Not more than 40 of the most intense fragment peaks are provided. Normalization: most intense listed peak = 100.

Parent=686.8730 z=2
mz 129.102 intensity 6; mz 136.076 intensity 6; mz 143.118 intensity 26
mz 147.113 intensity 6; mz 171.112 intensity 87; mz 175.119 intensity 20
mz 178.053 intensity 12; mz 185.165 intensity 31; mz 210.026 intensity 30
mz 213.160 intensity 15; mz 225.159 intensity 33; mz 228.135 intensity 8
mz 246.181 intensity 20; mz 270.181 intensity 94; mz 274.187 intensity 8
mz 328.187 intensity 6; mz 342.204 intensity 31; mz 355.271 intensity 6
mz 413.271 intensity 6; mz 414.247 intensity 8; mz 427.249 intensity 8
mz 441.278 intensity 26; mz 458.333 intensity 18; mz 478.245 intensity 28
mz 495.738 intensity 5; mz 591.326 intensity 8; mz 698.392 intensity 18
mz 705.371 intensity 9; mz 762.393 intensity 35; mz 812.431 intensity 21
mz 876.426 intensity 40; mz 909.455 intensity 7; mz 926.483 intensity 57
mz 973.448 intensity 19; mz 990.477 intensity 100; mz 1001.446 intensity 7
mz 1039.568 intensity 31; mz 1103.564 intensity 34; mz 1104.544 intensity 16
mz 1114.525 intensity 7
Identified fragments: y1 +R at 175.119, y2 +V at 274.187, y4 +GM[+15.9949] at 478.245, y5 +L at 591.326, y6 +N at 705.371, y7 +G at 762.393, y8 +N at 876.426, y9 +N at 990.477, y9^2 at 495.738, y10 +I at 1103.564, b2 +VA at 171.112, b3 +V at 270.181, y4-64 at 414.247, y7-64 at 698.392, y8-64 at 812.431, y9-64 at 926.483, y9-17 at 973.448, y10-64 at 1039.568, a2 at 143.118, internal-VI-28 at 185.165, internal-VI at 213.160, internal-IN at 228.135
Suggested sequence: VAVINNGNLGM[+15.9949]VR (confidence 99%)
Modified residues: oxidation on M11 | Molecular formula: C57H101N19O18S | Precursor mass error: +1.6 ppm | Backbone bonds with an ion: 10 of 12 | From protein: Acetolactate synthase (RAM_08560, A0A9R0NT73) | Position in protein: 468-480 | Taxon: Amycolatopsis mediterranei | Residues the ladder does not order: V1-A2, G10-M11

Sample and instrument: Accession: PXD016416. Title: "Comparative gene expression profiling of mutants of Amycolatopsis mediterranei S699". organism=Amycolatopsis mediterranei S699. Recorded for this sample: material: cells. Cleavage enzyme: trypsin. MS used: Q Exactive.